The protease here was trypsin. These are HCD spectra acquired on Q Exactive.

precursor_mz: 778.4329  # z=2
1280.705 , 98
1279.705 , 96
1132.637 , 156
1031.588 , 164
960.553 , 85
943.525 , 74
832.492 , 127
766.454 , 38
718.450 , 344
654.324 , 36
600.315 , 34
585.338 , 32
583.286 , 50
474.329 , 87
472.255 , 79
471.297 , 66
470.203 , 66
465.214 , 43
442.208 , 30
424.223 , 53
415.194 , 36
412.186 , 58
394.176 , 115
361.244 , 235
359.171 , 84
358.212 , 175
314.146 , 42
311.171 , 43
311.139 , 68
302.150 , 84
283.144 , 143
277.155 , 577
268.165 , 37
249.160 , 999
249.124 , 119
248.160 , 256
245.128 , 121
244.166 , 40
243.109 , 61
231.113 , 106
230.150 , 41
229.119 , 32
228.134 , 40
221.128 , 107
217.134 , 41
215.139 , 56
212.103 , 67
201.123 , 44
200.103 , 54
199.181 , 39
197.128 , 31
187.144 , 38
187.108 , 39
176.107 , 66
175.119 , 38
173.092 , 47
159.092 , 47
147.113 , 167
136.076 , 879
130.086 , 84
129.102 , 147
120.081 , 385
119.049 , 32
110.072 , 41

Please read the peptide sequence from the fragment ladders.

The precursor sits at m/z 778.4329 with charge 2+, so the neutral mass is 1554.851 Da.

y ladder, read from the C-terminal end, beginning with water plus a proton (19.018):
y1 147.113: +128.095 = K
y2 248.160: +101.047 = T
y3 361.244: +113.084 = L/I
y4 474.329: +113.085 = L/I
y6 718.450: +244.121 = a gap that could be F + P, or L/I + M
y7 832.492: +114.042 = N
y8 960.553: +128.061 = Q
y9 1031.588: +71.035 = A
y10 1132.637: +101.049 = T
y11 1279.705: +147.068 = F
Subtracting the last y ion from MH+: 276.15 = a gap that could be L/I + Y

b fragments, read from the N-terminus, starting with one proton (1.007):
b2 277.155: +276.148 = a gap that could be L/I + Y
b3 424.223: +147.068 = F

That gives <276.148>FTAQN<244.121>LLTK; these steps do not settle the rest. Mass does not tell L from I, so L stands for either.

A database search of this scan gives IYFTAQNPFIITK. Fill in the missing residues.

IY weighs 276.147, for the gap of 276.148.
PF weighs 244.121, for the gap of 244.121.
Total: 1554.845 Da calculated, 1554.851 Da from the precursor.

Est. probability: 99%
Peaks accounted for: 120.08 imm(F), 129.10 y1-H2O, 130.09 y1-NH3, 136.08 imm(Y), 147.11 y1, 173.09 int TA, 187.14 int IT-CO, 197.13 int IT-H2O, 200.10 int AQ, 212.10 int NP, 215.14 int IT, 217.13 int PF-CO, 221.13 int FT-CO, 230.15 y2-H2O, 231.11 int FT-H2O, 243.11 int QN, 245.13 int PF, 248.16 y2, 249.12 int FT, 249.16 a2, 277.16 b2, 283.14 int YF-CO, 311.14 int YF, 314.15 int AQN, 358.21 int PFI, 359.17 int NPF, 361.24 y3, 394.18 int YFT-H2O, 412.19 int YFT, 415.19 int TAQN, 424.22 b3, 471.30 int PFII, 472.26 int NPFI, 474.33 y4, 718.45 y6, 832.49 y7, 943.53 y8-NH3, 960.55 y8, 1031.59 y9, 1132.64 y10, 1279.71 y11, 1280.71 y11 isotope